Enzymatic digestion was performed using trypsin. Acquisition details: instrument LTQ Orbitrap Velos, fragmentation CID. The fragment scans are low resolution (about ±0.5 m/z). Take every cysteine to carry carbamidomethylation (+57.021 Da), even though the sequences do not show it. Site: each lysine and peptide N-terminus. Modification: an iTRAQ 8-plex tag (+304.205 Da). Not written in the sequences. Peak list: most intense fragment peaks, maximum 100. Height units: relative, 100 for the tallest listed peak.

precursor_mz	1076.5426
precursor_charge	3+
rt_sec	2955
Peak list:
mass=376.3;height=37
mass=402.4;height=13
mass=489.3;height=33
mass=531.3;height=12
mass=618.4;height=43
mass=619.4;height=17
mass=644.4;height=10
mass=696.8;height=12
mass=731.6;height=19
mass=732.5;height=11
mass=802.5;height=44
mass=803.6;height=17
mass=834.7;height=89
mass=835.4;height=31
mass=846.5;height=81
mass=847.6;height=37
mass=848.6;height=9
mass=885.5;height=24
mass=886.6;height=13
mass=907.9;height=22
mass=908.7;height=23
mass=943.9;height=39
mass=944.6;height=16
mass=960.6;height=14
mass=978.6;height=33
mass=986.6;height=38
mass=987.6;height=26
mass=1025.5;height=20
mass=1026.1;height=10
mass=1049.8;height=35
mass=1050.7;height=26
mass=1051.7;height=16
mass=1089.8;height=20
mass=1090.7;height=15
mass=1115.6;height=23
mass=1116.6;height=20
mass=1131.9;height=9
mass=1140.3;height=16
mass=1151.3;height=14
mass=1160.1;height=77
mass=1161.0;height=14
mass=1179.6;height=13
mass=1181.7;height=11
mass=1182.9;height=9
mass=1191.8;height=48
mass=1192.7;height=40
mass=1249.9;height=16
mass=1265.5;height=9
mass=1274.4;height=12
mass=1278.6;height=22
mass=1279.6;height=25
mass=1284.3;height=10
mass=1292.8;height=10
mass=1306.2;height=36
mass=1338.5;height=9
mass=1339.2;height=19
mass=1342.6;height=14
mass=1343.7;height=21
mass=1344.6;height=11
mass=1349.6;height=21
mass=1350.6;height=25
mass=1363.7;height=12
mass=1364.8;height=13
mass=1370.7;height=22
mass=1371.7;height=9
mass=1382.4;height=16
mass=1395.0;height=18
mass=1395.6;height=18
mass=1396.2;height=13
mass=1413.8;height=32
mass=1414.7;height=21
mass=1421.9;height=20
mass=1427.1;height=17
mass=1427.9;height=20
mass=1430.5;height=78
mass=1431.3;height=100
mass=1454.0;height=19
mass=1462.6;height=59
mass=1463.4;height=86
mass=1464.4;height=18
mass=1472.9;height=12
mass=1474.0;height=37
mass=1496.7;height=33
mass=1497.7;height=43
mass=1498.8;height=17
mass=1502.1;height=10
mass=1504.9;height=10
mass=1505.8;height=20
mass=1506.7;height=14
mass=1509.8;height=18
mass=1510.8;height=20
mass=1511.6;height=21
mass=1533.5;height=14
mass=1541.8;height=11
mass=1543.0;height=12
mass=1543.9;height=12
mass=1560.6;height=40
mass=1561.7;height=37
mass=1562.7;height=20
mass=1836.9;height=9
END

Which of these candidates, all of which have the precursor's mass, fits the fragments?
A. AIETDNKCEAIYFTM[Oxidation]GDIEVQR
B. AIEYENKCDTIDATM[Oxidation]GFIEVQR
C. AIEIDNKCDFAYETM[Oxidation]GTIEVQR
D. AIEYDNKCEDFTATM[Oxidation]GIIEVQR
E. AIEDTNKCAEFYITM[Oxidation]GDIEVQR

C: AIEIDNKCDFAYETM[Oxidation]GTIEVQR.

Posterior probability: 0.99
Peak labels: b1 376.3 | y3 402.4 | b2 489.3 | y4 531.3 | b3 618.4 | b3 iso1 619.4 | y5 644.4 | y7 802.5 | y7 iso1 803.6 | b9++ 834.7 | b5 846.5 | b5 iso1 847.6 | b11++ 943.9 | b6 960.6 | b13++ 1089.8 | b14++ 1140.3 | y10 1179.6 | y17++ 1191.8 | b17++ 1292.8 | y11 1342.6 | b19++ or y12 1413.8 | b20++ 1463.4 | y13 1560.6 | y13 iso1 1561.7